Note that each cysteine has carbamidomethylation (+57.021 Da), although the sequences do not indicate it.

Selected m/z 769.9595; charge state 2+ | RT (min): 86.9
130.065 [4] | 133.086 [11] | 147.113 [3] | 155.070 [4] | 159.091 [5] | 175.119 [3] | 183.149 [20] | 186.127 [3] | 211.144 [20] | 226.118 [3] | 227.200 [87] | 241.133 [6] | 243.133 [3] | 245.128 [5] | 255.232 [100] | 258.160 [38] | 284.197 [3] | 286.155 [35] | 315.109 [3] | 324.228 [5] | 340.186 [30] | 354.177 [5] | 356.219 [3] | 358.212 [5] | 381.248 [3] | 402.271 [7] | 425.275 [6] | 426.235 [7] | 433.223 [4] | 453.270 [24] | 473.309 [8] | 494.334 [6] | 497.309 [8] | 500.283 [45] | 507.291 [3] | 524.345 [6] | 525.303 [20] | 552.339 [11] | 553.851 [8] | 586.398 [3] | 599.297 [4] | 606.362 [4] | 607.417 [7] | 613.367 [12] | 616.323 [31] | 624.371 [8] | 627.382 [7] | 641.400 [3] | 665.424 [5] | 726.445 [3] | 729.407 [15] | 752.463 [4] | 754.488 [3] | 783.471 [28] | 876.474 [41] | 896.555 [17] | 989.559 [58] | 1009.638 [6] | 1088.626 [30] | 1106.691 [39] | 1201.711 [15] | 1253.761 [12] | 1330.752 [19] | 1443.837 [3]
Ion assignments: 147.113 y1 +K; 500.283 y4 +PQQ; 613.367 y5 +L; 726.445 y6 +I; 783.471 y7 +G; 896.555 y8 +L; 1009.638 y9 +L; 1106.691 y10 +P; 553.851 y10 2+; 1253.761 y11 +F; 627.382 y11 2+; 286.155 b2 +WV; 433.223 b3 +F; 258.160 a2; 284.197 internal LLG; 324.228 internal PLL; 354.177 internal PQQ; 358.212 internal FPL; 381.248 internal PLLG; 494.334 internal PLLGI; 607.417 internal PLLGIL; 159.091 immonium W
Proposed sequence: WVFPLLGILPQQK
Confidence: 99%
Modifications: none
Theoretical neutral mass: 1537.9021 Da
Precursor error: +1.5 ppm
Matched intensity: 31%
From protein: Elongation factor 1-gamma (eEF1gamma, Q9NJH0)
Organism: Drosophila melanogaster
Measured neutral mass: 1537.904 Da
Cleavage: one end was not made by the enzyme

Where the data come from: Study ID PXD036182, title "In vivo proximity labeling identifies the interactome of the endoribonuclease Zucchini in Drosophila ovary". This one is from Drosophila melanogaster. TurboID proximity labeling in Drosophila ovaries was used to map the proximal proteome of the piRNA biogenesis endoribonuclease Zucchini (Zuc). Biotinylated peptides from ovaries expressing Zuc-TurboID were compared with a control TurboID construct, here a nuclear export signal (NES) TurboID. Experimental condition: material: ovary; extract: streptavidin-enriched biotinylated peptides. For digestion, trypsin was used. Fragmentation: HCD; instrument: Orbitrap Eclipse.